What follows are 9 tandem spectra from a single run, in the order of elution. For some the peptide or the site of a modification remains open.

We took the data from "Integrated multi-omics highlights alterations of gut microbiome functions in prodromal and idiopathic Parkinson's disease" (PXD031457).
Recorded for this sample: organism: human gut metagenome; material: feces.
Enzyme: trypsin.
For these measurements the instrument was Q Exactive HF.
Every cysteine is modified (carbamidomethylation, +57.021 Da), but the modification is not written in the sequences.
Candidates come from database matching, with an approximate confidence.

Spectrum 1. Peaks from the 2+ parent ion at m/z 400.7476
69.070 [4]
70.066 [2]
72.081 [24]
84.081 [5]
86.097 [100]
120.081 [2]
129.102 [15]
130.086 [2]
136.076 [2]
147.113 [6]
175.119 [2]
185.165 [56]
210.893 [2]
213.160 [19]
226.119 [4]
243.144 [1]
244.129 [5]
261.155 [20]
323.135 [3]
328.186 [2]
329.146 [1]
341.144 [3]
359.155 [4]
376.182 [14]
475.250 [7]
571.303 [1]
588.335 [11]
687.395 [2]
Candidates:
  IVLVDNK, probability 0.95
Order not shown by the fragments: I1-V2
Annotated peaks: 147.113 y1 | 261.155 y2 | 376.182 y3 | 475.250 y4 | 588.335 y5 | 213.160 b2 | 129.102 y1-H2O | 130.086 y1-NH3 | 243.144 y2-H2O | 244.129 y2-NH3 | 359.155 y3-NH3 | 571.303 y5-NH3 | 185.165 a2 | 328.186 internal LVD | 329.146 internal VDN | 72.081 imm. V | 84.081 imm. K-NH3 | 86.097 imm. L/I

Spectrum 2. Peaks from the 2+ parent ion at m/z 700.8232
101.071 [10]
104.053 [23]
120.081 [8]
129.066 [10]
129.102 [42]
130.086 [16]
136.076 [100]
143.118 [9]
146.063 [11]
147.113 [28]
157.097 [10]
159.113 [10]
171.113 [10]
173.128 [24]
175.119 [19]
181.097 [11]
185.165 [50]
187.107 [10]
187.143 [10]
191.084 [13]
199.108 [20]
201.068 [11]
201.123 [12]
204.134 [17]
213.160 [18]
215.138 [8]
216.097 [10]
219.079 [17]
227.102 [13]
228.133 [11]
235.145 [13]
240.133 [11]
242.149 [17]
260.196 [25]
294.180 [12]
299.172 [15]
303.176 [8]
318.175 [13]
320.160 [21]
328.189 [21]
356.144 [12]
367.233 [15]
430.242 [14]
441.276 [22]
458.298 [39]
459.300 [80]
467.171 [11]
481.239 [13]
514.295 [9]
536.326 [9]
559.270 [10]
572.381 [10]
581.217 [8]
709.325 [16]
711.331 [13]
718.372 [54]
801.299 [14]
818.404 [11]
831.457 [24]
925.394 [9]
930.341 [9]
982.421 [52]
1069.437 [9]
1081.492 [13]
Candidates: unassigned

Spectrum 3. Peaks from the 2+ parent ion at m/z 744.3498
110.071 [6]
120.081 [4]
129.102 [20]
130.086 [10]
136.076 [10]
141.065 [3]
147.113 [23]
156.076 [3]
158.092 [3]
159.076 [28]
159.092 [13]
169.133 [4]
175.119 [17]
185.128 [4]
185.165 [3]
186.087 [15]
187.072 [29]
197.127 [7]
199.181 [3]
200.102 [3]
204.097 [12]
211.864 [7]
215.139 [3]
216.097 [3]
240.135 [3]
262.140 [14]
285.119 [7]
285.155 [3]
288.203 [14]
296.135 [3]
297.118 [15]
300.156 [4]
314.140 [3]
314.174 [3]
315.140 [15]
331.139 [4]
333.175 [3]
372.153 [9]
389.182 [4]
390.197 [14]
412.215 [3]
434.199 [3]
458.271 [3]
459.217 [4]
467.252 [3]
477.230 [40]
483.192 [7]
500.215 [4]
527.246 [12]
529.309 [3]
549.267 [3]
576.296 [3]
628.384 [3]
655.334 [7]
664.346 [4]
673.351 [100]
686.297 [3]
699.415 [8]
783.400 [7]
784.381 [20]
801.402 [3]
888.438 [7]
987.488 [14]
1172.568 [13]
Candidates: not identified

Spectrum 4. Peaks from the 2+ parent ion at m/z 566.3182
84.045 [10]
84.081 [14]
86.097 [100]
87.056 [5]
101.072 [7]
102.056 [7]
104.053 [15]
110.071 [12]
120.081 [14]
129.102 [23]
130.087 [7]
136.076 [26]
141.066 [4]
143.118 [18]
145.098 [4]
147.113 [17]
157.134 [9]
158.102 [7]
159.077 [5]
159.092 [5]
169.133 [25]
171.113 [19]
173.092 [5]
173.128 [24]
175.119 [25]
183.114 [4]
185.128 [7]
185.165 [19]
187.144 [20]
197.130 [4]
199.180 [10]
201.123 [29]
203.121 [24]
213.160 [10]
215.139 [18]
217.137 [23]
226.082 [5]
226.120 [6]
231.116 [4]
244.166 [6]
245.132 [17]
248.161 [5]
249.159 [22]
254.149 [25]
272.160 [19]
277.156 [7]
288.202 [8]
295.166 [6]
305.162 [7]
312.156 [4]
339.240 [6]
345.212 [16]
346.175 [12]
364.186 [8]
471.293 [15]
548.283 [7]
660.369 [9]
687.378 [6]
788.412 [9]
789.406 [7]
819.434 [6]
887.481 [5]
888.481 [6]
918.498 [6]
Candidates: unidentified

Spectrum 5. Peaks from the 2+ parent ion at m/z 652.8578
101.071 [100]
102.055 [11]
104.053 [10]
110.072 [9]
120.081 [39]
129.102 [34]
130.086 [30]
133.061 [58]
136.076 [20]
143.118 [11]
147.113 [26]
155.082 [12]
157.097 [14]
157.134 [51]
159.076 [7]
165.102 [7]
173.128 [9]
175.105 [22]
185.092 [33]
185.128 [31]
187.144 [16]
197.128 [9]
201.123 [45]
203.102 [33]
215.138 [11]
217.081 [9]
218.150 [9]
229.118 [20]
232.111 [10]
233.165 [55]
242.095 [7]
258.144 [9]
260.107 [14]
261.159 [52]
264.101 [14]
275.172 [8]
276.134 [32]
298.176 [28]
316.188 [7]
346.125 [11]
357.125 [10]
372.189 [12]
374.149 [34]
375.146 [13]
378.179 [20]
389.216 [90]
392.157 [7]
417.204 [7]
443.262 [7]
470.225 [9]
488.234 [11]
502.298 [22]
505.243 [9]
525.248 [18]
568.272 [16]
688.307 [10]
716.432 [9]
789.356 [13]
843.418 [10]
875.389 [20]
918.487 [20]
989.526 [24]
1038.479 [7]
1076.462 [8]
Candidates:
  TSIATDTIINQK, probability 0.80
Annotated peaks: 147.113 y1 | 275.172 y2 | 389.216 y3 | 502.298 y4 | 716.432 y6 | 129.102 y1-H2O | 130.086 y1-NH3 | 258.144 y2-NH3 | 372.189 y3-NH3 | 101.071 imm. Q

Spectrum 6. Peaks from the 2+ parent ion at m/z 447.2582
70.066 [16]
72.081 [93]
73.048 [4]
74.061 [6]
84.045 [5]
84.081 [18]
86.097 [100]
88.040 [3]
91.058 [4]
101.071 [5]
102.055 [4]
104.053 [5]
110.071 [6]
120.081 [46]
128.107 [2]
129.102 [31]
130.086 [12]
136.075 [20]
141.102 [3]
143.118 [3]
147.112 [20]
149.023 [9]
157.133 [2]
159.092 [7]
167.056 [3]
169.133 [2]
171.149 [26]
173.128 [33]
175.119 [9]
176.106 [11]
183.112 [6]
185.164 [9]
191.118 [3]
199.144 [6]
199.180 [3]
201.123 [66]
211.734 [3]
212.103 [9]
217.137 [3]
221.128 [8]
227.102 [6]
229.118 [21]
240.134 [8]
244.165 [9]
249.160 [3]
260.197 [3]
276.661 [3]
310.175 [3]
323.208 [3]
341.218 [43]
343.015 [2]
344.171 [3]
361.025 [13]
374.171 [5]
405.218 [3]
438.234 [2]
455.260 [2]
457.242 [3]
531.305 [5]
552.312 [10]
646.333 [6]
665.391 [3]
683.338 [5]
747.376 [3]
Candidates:
  DLLPNPPK, probability 0.90
Order not shown by the fragments: D1-L2
Annotated peaks: 147.112 y1 | 244.165 y2 | 341.218 y3 | 455.260 y4 | 552.312 y5 | 276.661 y5++ | 665.391 y6 | 229.118 b2 | 129.102 y1-H2O | 130.086 y1-NH3 | 323.208 y3-H2O | 438.234 y4-NH3 | 88.040 a1 | 201.123 a2 | 70.066 imm. P | 84.081 imm. K-NH3 | 86.097 imm. L/I

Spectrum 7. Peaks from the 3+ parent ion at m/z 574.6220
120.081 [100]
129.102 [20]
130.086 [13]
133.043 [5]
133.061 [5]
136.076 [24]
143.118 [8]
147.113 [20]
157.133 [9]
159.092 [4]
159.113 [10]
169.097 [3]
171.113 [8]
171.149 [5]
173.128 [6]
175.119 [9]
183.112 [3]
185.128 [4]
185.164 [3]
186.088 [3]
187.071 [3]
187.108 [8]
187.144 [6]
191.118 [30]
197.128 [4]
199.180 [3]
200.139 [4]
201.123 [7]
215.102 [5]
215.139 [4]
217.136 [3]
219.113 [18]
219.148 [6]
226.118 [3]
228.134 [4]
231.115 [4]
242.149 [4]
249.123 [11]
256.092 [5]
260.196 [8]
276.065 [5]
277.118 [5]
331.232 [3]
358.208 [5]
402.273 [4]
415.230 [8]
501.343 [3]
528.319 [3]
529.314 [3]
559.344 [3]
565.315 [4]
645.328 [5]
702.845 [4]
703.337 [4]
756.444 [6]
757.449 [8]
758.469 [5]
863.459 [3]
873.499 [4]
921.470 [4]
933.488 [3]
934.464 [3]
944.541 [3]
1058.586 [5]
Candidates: unknown

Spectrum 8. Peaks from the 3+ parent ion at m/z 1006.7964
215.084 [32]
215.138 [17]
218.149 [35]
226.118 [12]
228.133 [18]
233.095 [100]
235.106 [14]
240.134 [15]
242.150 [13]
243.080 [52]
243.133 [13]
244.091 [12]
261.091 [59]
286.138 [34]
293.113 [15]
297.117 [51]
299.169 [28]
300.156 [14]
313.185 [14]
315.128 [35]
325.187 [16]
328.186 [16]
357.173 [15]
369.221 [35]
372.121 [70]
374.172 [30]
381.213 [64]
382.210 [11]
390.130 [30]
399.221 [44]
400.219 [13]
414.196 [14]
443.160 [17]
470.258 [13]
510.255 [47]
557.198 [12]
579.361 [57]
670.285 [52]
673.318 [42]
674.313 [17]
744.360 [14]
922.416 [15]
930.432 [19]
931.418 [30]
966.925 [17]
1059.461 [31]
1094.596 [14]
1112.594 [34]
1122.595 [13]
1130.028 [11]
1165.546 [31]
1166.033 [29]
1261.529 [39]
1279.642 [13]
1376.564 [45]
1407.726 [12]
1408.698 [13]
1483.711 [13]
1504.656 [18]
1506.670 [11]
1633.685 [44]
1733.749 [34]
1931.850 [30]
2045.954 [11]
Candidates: not identified

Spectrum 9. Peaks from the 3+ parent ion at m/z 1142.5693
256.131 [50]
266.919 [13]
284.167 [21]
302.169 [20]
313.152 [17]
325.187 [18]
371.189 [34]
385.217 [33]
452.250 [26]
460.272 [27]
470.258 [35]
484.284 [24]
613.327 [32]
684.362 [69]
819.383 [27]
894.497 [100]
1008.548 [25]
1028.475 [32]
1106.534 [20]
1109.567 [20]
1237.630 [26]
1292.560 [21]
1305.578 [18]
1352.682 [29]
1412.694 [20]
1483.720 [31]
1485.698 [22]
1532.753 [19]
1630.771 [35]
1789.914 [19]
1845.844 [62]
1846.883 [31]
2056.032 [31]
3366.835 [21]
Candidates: not identified